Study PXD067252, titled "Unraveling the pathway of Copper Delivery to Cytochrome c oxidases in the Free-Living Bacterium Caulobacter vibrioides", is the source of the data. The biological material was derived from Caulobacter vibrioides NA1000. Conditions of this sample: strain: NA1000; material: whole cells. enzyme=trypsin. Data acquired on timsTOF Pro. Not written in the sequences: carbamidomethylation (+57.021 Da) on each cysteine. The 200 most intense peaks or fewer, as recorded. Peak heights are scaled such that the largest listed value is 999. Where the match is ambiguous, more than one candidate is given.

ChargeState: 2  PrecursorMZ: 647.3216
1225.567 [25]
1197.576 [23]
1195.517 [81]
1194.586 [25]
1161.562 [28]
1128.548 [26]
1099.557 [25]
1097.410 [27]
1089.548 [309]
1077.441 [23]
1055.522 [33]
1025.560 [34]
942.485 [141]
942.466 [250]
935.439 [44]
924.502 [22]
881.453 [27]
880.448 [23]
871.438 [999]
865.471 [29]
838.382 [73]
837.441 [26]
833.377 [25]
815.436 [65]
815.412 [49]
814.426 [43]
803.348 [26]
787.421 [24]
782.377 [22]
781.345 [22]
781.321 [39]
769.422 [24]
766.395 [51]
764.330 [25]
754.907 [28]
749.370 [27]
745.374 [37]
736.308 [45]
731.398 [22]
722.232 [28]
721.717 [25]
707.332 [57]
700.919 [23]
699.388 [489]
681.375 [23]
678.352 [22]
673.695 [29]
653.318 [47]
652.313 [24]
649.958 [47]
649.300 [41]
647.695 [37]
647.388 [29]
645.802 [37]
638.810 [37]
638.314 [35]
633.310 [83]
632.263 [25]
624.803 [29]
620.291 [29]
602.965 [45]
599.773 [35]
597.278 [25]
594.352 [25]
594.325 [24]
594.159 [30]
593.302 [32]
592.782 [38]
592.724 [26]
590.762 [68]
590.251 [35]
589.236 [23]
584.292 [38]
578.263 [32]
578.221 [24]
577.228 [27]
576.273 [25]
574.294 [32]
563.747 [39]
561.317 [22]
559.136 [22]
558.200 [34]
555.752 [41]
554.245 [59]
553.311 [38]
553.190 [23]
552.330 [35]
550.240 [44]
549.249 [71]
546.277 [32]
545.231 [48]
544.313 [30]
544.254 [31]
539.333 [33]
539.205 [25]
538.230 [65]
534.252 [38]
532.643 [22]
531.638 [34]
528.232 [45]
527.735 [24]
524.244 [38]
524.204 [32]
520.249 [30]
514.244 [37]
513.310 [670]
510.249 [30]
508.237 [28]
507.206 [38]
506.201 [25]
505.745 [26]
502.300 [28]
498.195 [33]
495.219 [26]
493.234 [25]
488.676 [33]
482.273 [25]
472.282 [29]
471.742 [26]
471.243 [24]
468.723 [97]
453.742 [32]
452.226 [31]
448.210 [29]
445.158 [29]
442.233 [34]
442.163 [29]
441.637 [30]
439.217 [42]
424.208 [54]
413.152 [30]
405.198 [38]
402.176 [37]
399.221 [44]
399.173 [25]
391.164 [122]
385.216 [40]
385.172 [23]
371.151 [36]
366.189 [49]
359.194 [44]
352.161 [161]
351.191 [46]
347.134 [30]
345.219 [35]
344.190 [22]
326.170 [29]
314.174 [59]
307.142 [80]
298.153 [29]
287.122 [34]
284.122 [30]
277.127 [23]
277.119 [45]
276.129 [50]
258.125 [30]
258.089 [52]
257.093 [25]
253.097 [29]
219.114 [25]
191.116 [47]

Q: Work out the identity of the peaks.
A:
345.219 → y3 +AVR
513.310 → y5 +PA
699.388 → y6 +W
814.426 → y7 +D
871.438 → y8 +G
942.485 → y9 +A
471.742 → y9 2+
1089.548 → y10 +F
352.161 → b3 +GFF
781.321 → b7
405.198 → b4-H2O
577.228 → b6-H2O
638.314 → precursor-H2O 2+
638.810 → precursor-NH3 2+

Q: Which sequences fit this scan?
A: GFFAGDWPAAVR (confidence 99%)

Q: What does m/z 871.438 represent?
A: m/z 871.438 = y8; the last 8 residues (GDWPAAVR), charge 1+.